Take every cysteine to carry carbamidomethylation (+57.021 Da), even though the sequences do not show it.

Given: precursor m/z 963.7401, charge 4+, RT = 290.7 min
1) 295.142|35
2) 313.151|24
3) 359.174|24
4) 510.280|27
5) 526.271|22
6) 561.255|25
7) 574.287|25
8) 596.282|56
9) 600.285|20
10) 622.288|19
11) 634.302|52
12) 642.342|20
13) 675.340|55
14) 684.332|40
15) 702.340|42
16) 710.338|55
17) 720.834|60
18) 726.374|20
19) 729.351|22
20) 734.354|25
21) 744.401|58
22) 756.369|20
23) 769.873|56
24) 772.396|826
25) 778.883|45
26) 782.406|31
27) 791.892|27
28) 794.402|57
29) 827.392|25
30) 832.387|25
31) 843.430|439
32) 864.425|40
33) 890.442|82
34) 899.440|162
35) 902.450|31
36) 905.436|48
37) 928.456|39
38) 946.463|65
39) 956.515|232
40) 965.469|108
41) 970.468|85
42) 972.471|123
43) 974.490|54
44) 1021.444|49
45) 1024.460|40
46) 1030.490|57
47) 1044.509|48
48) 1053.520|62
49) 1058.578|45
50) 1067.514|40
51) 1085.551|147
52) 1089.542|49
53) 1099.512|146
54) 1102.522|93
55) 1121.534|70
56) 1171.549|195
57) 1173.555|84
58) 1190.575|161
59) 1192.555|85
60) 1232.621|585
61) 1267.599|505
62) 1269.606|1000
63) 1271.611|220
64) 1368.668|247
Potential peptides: {"QFLDSQGSLWHSAVLGAPASAAPNTIFELAPTAAEAGR": "high, 90%"}
Chemical formula: C172H263N47O54; Calculated mass: 3850.9279 Da; Share of listed intensity explained: 41%; Bonds covered: 10 of 37; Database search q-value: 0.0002; Source protein: Heat shock protein HSP21 (BN1205_096720, A0A0F7VA04); Neutral mass: 3850.931 Da; Stretches of unproven order: Q1-A13, L15-A17, P18-I26, A33-R38
Labelled peaks:
* 574.287 = y6
* 675.340 = y7
* 772.396 = y8
* 843.430 = y9
* 956.515 = y10
* 1085.551 = y11
* 1232.621 = y12
* 729.351 = b13^2
* 778.883 = b14^2
* 899.440 = b17^2
* 720.834 = b13-NH3^2
* 769.873 = b14-H2O^2
* 890.442 = b17-H2O^2
* 974.490 = b19-H2O^2
* 1053.520 = b21-H2O^2
* 1089.542 = b22-NH3^2
* 295.142 = internal PNT-H2O
* 313.151 = internal PNT
* 702.340 = internal PNTIFE

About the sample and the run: Organisms in this study: Homo sapiens and Toxoplasma gondii RH. Experimental condition: strain: RH AP2XII-1 mAID / AP2XI-2 mAID; material: infected human foreskin fibroblast cells; genotype: AP2XII-1 and AP2XI-2 conditional double knockdown (auxin-inducible degron); treatment: indole-3-acetic acid (AP2 depletion); time: 48 h; medium: DMEM with 10% fetal bovine serum. Peptides were produced with trypsin as the protease. Acquired on Q Exactive HF.